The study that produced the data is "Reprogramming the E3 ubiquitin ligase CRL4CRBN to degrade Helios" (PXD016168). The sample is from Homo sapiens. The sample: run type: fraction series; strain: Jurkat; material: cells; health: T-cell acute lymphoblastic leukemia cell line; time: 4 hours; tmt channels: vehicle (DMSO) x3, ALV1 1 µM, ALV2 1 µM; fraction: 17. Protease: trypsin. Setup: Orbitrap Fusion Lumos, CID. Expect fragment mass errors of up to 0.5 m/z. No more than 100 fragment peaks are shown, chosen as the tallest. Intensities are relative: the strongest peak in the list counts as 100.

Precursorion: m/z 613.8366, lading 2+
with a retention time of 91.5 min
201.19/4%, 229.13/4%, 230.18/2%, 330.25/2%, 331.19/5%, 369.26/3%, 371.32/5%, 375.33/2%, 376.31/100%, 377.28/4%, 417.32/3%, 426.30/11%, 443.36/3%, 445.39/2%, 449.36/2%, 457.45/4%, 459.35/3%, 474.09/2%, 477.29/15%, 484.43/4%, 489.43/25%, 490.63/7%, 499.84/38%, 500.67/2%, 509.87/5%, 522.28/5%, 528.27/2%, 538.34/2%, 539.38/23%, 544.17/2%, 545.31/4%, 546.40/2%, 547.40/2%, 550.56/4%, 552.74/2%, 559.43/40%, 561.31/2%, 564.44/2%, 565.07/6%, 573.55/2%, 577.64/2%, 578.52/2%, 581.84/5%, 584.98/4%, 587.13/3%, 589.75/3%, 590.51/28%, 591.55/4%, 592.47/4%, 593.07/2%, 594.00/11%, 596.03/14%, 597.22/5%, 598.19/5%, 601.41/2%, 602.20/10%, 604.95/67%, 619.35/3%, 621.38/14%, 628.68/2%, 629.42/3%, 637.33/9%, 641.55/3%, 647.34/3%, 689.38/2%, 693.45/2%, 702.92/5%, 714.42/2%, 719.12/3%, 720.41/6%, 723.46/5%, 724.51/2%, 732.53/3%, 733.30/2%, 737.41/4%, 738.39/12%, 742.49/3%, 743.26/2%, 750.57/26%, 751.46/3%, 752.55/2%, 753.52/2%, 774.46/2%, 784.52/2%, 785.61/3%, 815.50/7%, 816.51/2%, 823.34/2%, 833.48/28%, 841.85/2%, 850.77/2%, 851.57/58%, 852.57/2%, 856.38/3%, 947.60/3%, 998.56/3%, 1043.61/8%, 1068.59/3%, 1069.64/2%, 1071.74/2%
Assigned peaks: a_2 at 201.19, b_2 at 229.13, y_1 or b_3 at 376.31, y_5(2+) at 426.30, a_4 at 449.36, b_4-18 at 459.35, b_4 at 477.29, y_2 at 489.43, y_6(2+) at 499.84, y_3 at 590.51, y_3 M+1 at 591.55, precursor-18(2+) at 604.95, b_5-18 at 619.35, b_5 at 637.33, b_6-18 at 720.41, y_4-18 at 732.53, b_6 at 738.39, y_4 at 750.57, y_4 M+1 at 751.46, b_7-18 at 833.48, y_5 at 851.57, y_5 M+1 at 852.57, y_6 at 998.56
Interpretation: DLFTC[+57.0215]TIK[+229.1629] - 0.99
Mods: carbamidomethylation on C5 and a TMT 6/10/11-plex tag on K8; Monoisotopic mass: 1225.6580 Da; Bonds covered: 5 of 7; Organism: Homo sapiens; Measured neutral mass: 1225.659 Da